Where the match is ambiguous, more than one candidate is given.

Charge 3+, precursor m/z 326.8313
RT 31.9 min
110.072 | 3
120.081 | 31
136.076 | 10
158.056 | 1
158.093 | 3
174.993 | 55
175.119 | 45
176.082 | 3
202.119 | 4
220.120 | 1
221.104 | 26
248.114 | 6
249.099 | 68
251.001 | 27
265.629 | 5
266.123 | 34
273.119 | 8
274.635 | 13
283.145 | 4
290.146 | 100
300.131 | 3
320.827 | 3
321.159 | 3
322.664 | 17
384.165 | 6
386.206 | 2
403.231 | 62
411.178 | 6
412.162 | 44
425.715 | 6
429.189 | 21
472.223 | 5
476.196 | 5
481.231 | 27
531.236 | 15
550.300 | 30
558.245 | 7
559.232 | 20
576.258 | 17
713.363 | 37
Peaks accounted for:
| m/z | ion |
|---|---|
| 175.119 | y_1 |
| 290.146 | y_2 |
| 403.231 | y_3 |
| 202.119 | y_3++ |
| 550.300 | y_4 |
| 713.363 | y_5 |
| 425.715 | y_6++ |
| 266.123 | b_2 |
| 429.189 | b_3 |
| 576.258 | b_4 |
| 158.093 | y_1-NH3 |
| 273.119 | y_2-NH3 |
| 386.206 | y_3-NH3 |
| 248.114 | b_2-H2O |
| 249.099 | b_2-NH3 |
| 411.178 | b_3-H2O |
| 412.162 | b_3-NH3 |
| 558.245 | b_4-H2O |
| 559.232 | b_4-NH3 |
| 320.827 | prec-H2O+++ |
| 321.159 | prec-NH3+++ |
| 110.072 | Imm-H |
| 120.081 | Imm-F |
| 136.076 | Imm-Y |
Peptide call: QHYFIDR
Confidence: confident, 99%
Mods: none; Elemental formula: C45H63N13O12; Monoisotopic mass: 977.4719 Da; Bonds covered: 6 of 6; Precursor neutral mass: 977.472 Da; Residues whose order the peaks leave open: none

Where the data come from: Sample source (organism): Homo sapiens. Peptides were generated by digestion with trypsin. Ion dissociation was performed by HCD.